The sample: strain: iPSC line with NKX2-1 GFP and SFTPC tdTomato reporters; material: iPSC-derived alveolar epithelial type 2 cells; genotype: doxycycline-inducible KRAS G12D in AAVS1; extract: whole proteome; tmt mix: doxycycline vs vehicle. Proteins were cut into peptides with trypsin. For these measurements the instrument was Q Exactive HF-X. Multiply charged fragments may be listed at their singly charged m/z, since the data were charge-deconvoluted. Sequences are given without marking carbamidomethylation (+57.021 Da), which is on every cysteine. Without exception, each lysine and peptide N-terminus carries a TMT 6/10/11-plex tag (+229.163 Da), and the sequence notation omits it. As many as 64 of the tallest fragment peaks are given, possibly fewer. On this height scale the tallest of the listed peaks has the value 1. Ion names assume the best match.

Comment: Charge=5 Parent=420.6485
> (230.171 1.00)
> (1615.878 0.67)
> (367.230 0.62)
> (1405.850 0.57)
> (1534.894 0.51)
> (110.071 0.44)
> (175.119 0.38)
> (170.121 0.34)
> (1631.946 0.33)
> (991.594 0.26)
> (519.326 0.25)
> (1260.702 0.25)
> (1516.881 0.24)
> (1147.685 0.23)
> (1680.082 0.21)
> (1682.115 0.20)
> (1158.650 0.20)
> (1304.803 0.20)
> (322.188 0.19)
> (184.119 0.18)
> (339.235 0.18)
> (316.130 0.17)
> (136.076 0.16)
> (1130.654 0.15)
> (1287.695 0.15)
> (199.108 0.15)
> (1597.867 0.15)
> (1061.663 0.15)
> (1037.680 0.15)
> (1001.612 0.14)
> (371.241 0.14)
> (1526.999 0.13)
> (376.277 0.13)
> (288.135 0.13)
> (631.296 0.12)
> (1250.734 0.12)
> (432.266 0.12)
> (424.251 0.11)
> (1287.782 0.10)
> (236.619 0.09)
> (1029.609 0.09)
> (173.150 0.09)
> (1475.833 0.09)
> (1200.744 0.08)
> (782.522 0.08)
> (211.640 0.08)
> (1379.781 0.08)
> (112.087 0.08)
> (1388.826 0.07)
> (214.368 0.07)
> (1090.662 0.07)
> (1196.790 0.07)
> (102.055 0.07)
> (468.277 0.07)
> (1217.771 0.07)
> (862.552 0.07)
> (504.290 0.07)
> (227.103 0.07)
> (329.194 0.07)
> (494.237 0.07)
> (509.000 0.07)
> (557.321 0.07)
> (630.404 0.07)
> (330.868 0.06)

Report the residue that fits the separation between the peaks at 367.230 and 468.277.
The peaks are 101.047 apart, matching threonine (T) with residue mass 101.048.

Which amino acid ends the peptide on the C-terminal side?
Arginine (R)

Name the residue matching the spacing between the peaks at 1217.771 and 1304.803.
Observed 87.032, residue mass 87.032, matched to serine (S).

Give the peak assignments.
102.055 E immonium, 110.071 H immonium, 112.087 R-NH3 immonium, 136.076 Y immonium, 175.119 y1, 184.119 b1^2+, 230.171 intact tag, 339.235 a1, 367.230 b1, 371.241 y3, 468.277 b2, 1037.680 y7-NH3, 1200.744 y8-NH3, 1217.771 y8, 1287.782 y9-NH3, 1304.803 y9, 1388.826 y10-NH3, 1405.850 y10, 1516.881 y11-H2O, 1534.894 y11, 1631.946 y12

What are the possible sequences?
HTPETSYGKLRPVR
Conf.: 99%
Not ruled out: none

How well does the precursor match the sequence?
From the calculated m/z, 420.6483, an error of +0.4 ppm follows.

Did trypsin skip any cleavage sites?
n = 1; after K9.

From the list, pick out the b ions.
b1 and b2.